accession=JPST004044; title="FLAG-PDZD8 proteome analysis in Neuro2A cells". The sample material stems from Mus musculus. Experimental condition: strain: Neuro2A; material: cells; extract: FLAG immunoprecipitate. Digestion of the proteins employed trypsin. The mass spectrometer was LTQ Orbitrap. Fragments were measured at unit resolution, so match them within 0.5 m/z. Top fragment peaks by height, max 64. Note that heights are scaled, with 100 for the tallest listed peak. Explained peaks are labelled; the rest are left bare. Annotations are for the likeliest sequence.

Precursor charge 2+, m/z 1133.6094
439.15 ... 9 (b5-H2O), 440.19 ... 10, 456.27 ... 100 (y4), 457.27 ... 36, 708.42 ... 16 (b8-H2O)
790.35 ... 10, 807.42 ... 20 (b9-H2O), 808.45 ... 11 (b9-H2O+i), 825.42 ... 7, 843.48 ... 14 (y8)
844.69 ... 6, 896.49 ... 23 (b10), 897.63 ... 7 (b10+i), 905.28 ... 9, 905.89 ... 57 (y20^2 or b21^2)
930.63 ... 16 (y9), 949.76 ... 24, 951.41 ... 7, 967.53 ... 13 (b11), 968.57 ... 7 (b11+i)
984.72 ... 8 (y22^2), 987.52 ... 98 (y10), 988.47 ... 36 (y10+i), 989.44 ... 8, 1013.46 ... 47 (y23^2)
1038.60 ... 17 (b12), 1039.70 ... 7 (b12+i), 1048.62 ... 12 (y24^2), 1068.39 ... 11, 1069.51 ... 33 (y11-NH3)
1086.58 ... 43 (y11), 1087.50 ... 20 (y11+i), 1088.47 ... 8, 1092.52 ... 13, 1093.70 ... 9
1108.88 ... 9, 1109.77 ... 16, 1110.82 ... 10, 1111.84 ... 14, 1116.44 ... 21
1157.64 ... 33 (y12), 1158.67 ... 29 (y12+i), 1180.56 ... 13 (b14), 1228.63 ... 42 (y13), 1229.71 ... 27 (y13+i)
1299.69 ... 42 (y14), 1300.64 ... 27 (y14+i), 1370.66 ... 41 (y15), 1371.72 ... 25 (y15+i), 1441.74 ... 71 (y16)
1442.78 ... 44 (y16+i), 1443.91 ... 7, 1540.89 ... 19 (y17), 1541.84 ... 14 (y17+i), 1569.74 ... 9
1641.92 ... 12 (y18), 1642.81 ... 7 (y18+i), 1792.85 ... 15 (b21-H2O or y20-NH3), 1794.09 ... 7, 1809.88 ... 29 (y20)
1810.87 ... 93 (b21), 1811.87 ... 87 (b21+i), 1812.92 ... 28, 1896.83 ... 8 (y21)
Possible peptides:
1) [+57.0215]-LAGASPATVAAAAAVGSGSKDPLAR [leaning]